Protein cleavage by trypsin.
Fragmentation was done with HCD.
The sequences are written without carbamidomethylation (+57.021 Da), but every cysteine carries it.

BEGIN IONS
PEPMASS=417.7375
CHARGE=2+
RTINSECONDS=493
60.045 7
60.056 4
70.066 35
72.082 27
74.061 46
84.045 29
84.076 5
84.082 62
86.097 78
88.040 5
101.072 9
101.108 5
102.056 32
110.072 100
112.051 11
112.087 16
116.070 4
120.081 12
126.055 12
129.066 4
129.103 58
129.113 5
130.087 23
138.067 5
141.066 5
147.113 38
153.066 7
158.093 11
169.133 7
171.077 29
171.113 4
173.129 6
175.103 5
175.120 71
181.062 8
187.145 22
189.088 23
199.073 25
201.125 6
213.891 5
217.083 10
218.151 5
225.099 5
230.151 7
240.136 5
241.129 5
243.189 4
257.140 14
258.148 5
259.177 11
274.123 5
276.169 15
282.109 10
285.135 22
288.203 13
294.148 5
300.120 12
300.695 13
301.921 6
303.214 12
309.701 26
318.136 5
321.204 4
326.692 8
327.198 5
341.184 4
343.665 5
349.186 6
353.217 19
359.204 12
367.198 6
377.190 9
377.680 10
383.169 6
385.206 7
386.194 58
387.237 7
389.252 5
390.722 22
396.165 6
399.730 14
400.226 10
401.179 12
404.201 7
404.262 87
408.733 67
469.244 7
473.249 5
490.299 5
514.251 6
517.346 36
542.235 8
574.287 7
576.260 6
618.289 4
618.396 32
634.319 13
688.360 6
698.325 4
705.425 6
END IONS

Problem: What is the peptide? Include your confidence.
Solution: ESTITRK 99%

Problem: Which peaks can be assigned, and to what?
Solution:
404.262,y3
86.097,Imm-L/I
408.733,precursor-H2O++
84.082,Imm-K-NH3
129.103,y1-H2O
74.061,Imm-T
147.113,y1
517.346,y4
102.056,a1
618.396,y5
84.045,Imm-E-H2O
309.701,y5++
199.073,b2-H2O
189.088,a2
130.087,y1-NH3
353.217,y6++
112.087,Imm-R-NH3
300.695,y5-H2O++
300.120,b3-H2O
303.214,y2
259.177,y4++
217.083,b2
60.045,Imm-S
387.237,y3-NH3
514.251,b5-H2O
705.425,y6
688.360,b6
129.113,Imm-R
101.108,Imm-K